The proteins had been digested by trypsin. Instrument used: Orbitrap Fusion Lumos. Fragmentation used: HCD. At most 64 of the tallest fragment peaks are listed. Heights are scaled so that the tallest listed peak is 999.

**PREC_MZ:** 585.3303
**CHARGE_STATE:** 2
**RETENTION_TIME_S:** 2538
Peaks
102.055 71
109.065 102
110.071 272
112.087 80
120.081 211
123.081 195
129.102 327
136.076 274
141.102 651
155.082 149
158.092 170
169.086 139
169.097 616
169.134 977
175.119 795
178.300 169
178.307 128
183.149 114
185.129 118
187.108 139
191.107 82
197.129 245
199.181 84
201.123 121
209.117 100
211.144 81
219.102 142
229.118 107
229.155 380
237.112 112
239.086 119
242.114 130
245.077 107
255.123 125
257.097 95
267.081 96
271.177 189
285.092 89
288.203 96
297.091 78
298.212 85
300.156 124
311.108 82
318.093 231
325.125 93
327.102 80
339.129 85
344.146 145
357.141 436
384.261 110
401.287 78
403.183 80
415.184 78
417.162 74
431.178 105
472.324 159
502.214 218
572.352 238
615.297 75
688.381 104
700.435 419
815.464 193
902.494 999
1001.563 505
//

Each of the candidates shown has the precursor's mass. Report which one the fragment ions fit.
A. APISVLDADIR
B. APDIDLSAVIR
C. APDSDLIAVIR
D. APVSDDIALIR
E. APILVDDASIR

APVSDDIALIR (D). b and y ions matched to peaks: 4 for A, 4 for B, 4 for C, 9 for D and 4 for E.

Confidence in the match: confident, 99%
Explained peaks: 902.494: y8; 175.119: y1; 141.102: a2; 169.097: b2; 1001.563: y9; 700.435: y6; 318.093: internal SDD; 815.464: y7; 271.177: y2-NH3; 158.092: y1-NH3; 472.324: y4; 344.146: internal DDI; 300.156: internal DIA; 384.261: y3-NH3; 431.178: internal SDDI; 288.203: y2; 298.212: internal IAL; 112.087: Imm-R-NH3; 401.287: y3; 415.184: internal DDIA; 417.162: internal VSDD